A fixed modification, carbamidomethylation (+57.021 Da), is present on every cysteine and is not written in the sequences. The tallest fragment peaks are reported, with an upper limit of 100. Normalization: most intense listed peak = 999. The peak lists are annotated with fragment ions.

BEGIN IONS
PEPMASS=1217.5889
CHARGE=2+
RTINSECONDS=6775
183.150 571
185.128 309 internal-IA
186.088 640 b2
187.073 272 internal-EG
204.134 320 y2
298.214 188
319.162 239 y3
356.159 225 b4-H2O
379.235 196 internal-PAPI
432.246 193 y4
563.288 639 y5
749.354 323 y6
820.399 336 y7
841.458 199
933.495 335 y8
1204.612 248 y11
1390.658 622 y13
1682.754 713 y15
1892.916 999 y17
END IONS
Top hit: GQTSPAPIYEGEDGVIAWMLDGK
Conf.: 99%
Close rivals: none
Chemical formula: C108H164N26O36S; Mass error: +4.5 ppm; Matched intensity: 87%; Bond coverage: 12 of 22; Precursor neutral mass: 2433.163 Da

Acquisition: Taxon: Microbacterium sp. Experimental condition: strain: HG3. The proteins were cleaved with trypsin. The experiment used Q Exactive HF as its mass spectrometer.